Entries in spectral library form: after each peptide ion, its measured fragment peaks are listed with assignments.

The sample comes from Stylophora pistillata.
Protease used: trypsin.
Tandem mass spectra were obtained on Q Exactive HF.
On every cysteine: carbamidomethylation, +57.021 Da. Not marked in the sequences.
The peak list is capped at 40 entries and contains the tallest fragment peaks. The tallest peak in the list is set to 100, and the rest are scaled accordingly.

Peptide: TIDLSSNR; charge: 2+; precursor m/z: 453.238
peak_mz: 101.071; int: 5.03 | peak_mz: 102.055; int: 1.93 | peak_mz: 112.087; int: 1.63; id: imm. R-NH3 | peak_mz: 120.081; int: 3.82 | peak_mz: 129.102; int: 5.54 |
peak_mz: 136.076; int: 1.80 | peak_mz: 142.123; int: 3.17 | peak_mz: 143.118; int: 3.72 | peak_mz: 147.112; int: 1.73 | peak_mz: 157.133; int: 14.61 |
peak_mz: 158.092; int: 1.96; id: y1-NH3 | peak_mz: 175.119; int: 12.60; id: y1 | peak_mz: 185.128; int: 3.08 | peak_mz: 187.144; int: 100.00; id: a2 | peak_mz: 201.123; int: 4.24; id: LS internal |
peak_mz: 215.139; int: 14.32; id: b2 | peak_mz: 229.118; int: 2.87; id: ID internal | peak_mz: 272.136; int: 2.40; id: y2-NH3 | peak_mz: 272.171; int: 4.92 | peak_mz: 288.202; int: 8.63 |
peak_mz: 312.155; int: 1.58; id: b3-H2O | peak_mz: 330.165; int: 8.35; id: b3 | peak_mz: 359.167; int: 1.60; id: y3-NH3 | peak_mz: 376.193; int: 3.68; id: y3 | peak_mz: 431.236; int: 2.43 |
peak_mz: 435.234; int: 4.71 | peak_mz: 446.198; int: 2.41; id: y4-NH3 | peak_mz: 463.225; int: 15.66; id: y4 | peak_mz: 488.307; int: 1.55 | peak_mz: 546.261; int: 2.49 |
peak_mz: 576.309; int: 24.93; id: y5 | peak_mz: 605.288; int: 4.53 | peak_mz: 645.333; int: 2.78 | peak_mz: 662.361; int: 1.80 | peak_mz: 663.355; int: 1.67 |
peak_mz: 673.324; int: 3.66; id: y6-H2O | peak_mz: 674.312; int: 4.10; id: y6-NH3 | peak_mz: 691.336; int: 84.42; id: y6 | peak_mz: 720.314; int: 14.64 | peak_mz: 804.418; int: 2.21; id: y7
Probability correct: 99%

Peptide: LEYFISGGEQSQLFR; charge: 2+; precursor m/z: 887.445
peak_mz: 120.081; int: 24.07; id: imm. F | peak_mz: 126.055; int: 17.37 | peak_mz: 129.102; int: 8.22 | peak_mz: 136.075; int: 21.69; id: imm. Y | peak_mz: 147.112; int: 8.25 |
peak_mz: 175.118; int: 11.55; id: y1 | peak_mz: 186.075; int: 12.68 | peak_mz: 204.086; int: 28.81 | peak_mz: 215.138; int: 19.82; id: a2 | peak_mz: 239.077; int: 9.25 |
peak_mz: 243.133; int: 53.08; id: b2 | peak_mz: 248.160; int: 17.94 | peak_mz: 283.143; int: 21.07; id: YF-CO internal | peak_mz: 310.150; int: 32.89 | peak_mz: 311.137; int: 25.07; id: YF internal |
peak_mz: 322.186; int: 8.05; id: y2 | peak_mz: 338.144; int: 18.71 | peak_mz: 395.227; int: 19.93 | peak_mz: 406.196; int: 42.04; id: b3 | peak_mz: 424.222; int: 9.24; id: YFI internal |
peak_mz: 440.182; int: 9.12; id: EYF internal | peak_mz: 453.171; int: 12.54 | peak_mz: 496.275; int: 17.55 | peak_mz: 522.192; int: 9.50 | peak_mz: 525.269; int: 14.18; id: a4 |
peak_mz: 540.204; int: 8.66 | peak_mz: 553.262; int: 11.41; id: b4 | peak_mz: 643.343; int: 19.13 | peak_mz: 758.373; int: 13.87 | peak_mz: 778.414; int: 9.48; id: y6 |
peak_mz: 857.441; int: 13.56 | peak_mz: 964.475; int: 12.73; id: y8 | peak_mz: 972.463; int: 10.73 | peak_mz: 1021.505; int: 38.57; id: y9 | peak_mz: 1087.491; int: 32.79 |
peak_mz: 1108.534; int: 100.00; id: y10 | peak_mz: 1221.616; int: 38.67; id: y11 | peak_mz: 1234.554; int: 15.64 | peak_mz: 1368.683; int: 11.91; id: y12 | peak_mz: 1531.743; int: 8.12; id: y13
Probability correct: 99%

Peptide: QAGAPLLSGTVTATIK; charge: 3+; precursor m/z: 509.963
peak_mz: 101.071; int: 15.09; id: a1 | peak_mz: 120.081; int: 100.00 | peak_mz: 123.080; int: 14.61 | peak_mz: 129.102; int: 27.59; id: y1-H2O | peak_mz: 133.085; int: 17.60 |
peak_mz: 136.075; int: 15.44 | peak_mz: 147.112; int: 22.74; id: y1 | peak_mz: 157.133; int: 13.38 | peak_mz: 173.128; int: 31.84 | peak_mz: 175.118; int: 56.74 |
peak_mz: 183.149; int: 25.20 | peak_mz: 185.164; int: 53.22 | peak_mz: 201.123; int: 26.54 | peak_mz: 211.143; int: 22.81 | peak_mz: 213.159; int: 15.50 |
peak_mz: 229.118; int: 15.97 | peak_mz: 274.187; int: 28.30 | peak_mz: 298.028; int: 26.54 | peak_mz: 310.150; int: 21.68; id: b4-H2O | peak_mz: 311.134; int: 14.58; id: b4-NH3 |
peak_mz: 322.186; int: 31.15 | peak_mz: 328.160; int: 25.90; id: b4 | peak_mz: 328.186; int: 15.15 | peak_mz: 339.202; int: 15.55; id: GAPL internal | peak_mz: 361.243; int: 17.49; id: y3 |
peak_mz: 425.212; int: 13.95; id: b5 | peak_mz: 520.286; int: 28.76; id: b6-H2O | peak_mz: 533.328; int: 40.11; id: y5 | peak_mz: 538.296; int: 56.79; id: b6 | peak_mz: 603.381; int: 13.75 |
peak_mz: 632.396; int: 16.53; id: y6 | peak_mz: 692.369; int: 13.61 | peak_mz: 726.318; int: 13.64 | peak_mz: 733.442; int: 13.59; id: y7 | peak_mz: 790.465; int: 38.40; id: y8 |
peak_mz: 807.396; int: 49.07 | peak_mz: 859.487; int: 30.54; id: y9-H2O | peak_mz: 877.493; int: 38.67; id: y9 | peak_mz: 890.342; int: 17.10 | peak_mz: 972.560; int: 17.36; id: y10-H2O
Probability correct: 99%

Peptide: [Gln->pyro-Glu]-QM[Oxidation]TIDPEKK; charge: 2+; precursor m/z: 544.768
peak_mz: 103.351; int: 3.55 | peak_mz: 129.102; int: 18.19; id: y1-H2O | peak_mz: 130.086; int: 4.71; id: y1-NH3 | peak_mz: 147.113; int: 12.32; id: y1 | peak_mz: 167.082; int: 13.93 |
peak_mz: 183.149; int: 3.20 | peak_mz: 187.144; int: 12.56 | peak_mz: 195.077; int: 13.40; id: b2-CH4SO | peak_mz: 227.103; int: 9.27; id: PE internal | peak_mz: 259.075; int: 32.69; id: b2 |
peak_mz: 275.208; int: 31.49; id: y2 | peak_mz: 296.125; int: 4.71; id: b3-CH4SO | peak_mz: 312.156; int: 3.57; id: TID-H2O internal | peak_mz: 314.117; int: 5.40 | peak_mz: 330.166; int: 9.31; id: TID internal |
peak_mz: 342.112; int: 12.93; id: b3-H2O | peak_mz: 342.131; int: 6.52; id: DPE internal | peak_mz: 355.198; int: 17.65; id: PEK internal | peak_mz: 360.122; int: 34.89; id: b3 | peak_mz: 363.203; int: 5.69 |
peak_mz: 373.208; int: 3.63 | peak_mz: 381.212; int: 3.95 | peak_mz: 404.249; int: 3.82; id: y3 | peak_mz: 406.729; int: 4.71; id: y7-H2O++ | peak_mz: 427.201; int: 24.08 |
peak_mz: 445.212; int: 10.36; id: a4 | peak_mz: 455.194; int: 7.12; id: b4-H2O | peak_mz: 470.224; int: 4.56; id: DPEK internal | peak_mz: 473.208; int: 5.65; id: b4 | peak_mz: 483.292; int: 4.18; id: y4-H2O |
peak_mz: 501.303; int: 100.00; id: y4 | peak_mz: 503.763; int: 6.18 | peak_mz: 512.769; int: 34.77; id: parent-CH4SO++ | peak_mz: 524.236; int: 3.94; id: b5-CH4SO | peak_mz: 570.223; int: 7.95; id: b5-H2O |
peak_mz: 588.234; int: 4.46; id: b5 | peak_mz: 598.321; int: 5.06; id: y5-H2O | peak_mz: 616.330; int: 42.70; id: y5 | peak_mz: 729.414; int: 14.05; id: y6 | peak_mz: 830.460; int: 19.76; id: y7
Probability correct: 99%

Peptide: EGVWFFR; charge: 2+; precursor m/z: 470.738
peak_mz: 102.055; int: 3.61; id: a1 | peak_mz: 103.333; int: 6.87 | peak_mz: 116.652; int: 6.38 | peak_mz: 120.081; int: 50.49; id: imm. F | peak_mz: 126.031; int: 3.31 |
peak_mz: 129.102; int: 5.18 | peak_mz: 130.065; int: 4.55 | peak_mz: 132.722; int: 3.30 | peak_mz: 132.727; int: 4.01 | peak_mz: 152.364; int: 5.11 |
peak_mz: 159.092; int: 60.11; id: imm. W | peak_mz: 169.061; int: 14.14; id: b2-H2O | peak_mz: 170.060; int: 8.34 | peak_mz: 175.119; int: 21.69; id: y1 | peak_mz: 176.704; int: 6.54 |
peak_mz: 187.071; int: 20.20; id: b2 | peak_mz: 187.087; int: 12.21 | peak_mz: 213.018; int: 3.95 | peak_mz: 213.030; int: 28.42 | peak_mz: 240.134; int: 13.05 |
peak_mz: 246.805; int: 3.99 | peak_mz: 267.148; int: 7.70 | peak_mz: 268.129; int: 3.69; id: b3-H2O | peak_mz: 270.145; int: 3.73 | peak_mz: 286.155; int: 5.63; id: VW internal |
peak_mz: 289.134; int: 3.57 | peak_mz: 298.631; int: 3.71 | peak_mz: 305.161; int: 9.30; id: y2-NH3 | peak_mz: 319.658; int: 20.18; id: y4-NH3++ | peak_mz: 322.187; int: 41.48; id: y2 |
peak_mz: 426.214; int: 6.79 | peak_mz: 454.208; int: 15.55; id: b4-H2O | peak_mz: 462.197; int: 3.65 | peak_mz: 479.220; int: 3.97 | peak_mz: 497.234; int: 5.12 |
peak_mz: 537.446; int: 3.23 | peak_mz: 638.308; int: 4.41; id: y4-NH3 | peak_mz: 655.335; int: 100.00; id: y4 | peak_mz: 754.404; int: 7.99; id: y5 | peak_mz: 811.426; int: 6.43; id: y6
Probability correct: 95%